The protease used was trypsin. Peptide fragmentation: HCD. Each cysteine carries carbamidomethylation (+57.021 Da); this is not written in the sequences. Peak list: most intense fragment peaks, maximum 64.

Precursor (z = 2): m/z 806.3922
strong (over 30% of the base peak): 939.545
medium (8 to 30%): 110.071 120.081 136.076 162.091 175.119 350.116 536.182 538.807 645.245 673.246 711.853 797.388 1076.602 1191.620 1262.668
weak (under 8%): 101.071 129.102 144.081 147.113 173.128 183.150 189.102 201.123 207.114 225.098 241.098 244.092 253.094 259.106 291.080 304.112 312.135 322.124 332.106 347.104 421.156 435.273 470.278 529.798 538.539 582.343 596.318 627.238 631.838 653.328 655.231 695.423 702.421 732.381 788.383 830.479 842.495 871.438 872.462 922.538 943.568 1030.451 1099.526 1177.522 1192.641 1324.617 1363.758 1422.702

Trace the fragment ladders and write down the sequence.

Neutral mass 1610.770 Da (precursor m/z 806.3922, 2+).

y-ion series, C-terminus onward, starting at 19.018 (water plus a proton):
y1 175.119: +156.101 = R
y3 435.273: +260.154 = a gap that may be F + L/I (this step gives no order)
y4 582.343: +147.070 = F
y5 695.423: +113.080 = L/I
y6 842.495: +147.072 = F
y7 939.545: +97.050 = P
y8 1076.602: +137.057 = H
y9 1191.620: +115.018 = D
y10 1262.668: +71.048 = A
y11 1422.702: +160.034 = C(+57.02)
Last y ion to MH+: 189.08 = F with the terminal +42.01

From a start of one proton (1.007), the b ions read from the N-terminal end:
b? 350.116: +349.109 = a gap, not read here
b? 421.156: +71.040 = A
b? 536.182: +115.026 = D
b? 673.246: +137.064 = H
b? 1030.451: +357.205 = a gap, not read here
b? 1177.522: +147.071 = F
How far from the last b ion to MH+ minus water? 416.24 = a gap, not read here

What the steps support is [Acetyl]-FCADHPFLF<260.154>R; they leave the rest open. L is written for L/I.

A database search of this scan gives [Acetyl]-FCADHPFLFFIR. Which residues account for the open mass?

260.154: FI, 260.152 by calculation
Total: 1610.770 Da calculated, 1610.770 Da from the precursor.

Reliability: 0.99
Peak annotations: y7 = 939.545, precursor-H2O^2 = 797.388, Imm-H = 110.071, a1 = 162.091, y10 = 1262.668, b4 = 536.182, y8 = 1076.602, y1 = 175.119, a5 = 645.245, Imm-F = 120.081, y9 = 1191.620, y8^2 = 538.807, y11^2 = 711.853, b5 = 673.246, b2 = 350.116, a2 = 322.124, y5 = 695.423, y11 = 1422.702, y4 = 582.343, y6 = 842.495, b2-H2O = 332.106, b5-H2O = 655.231, int. DH = 253.094, y10^2 = 631.838, y7^2 = 470.278, b8 = 1030.451, b9 = 1177.522, b3 = 421.156, y9^2 = 596.318, int. DH-CO = 225.098, int. CAD = 347.104, y3 = 435.273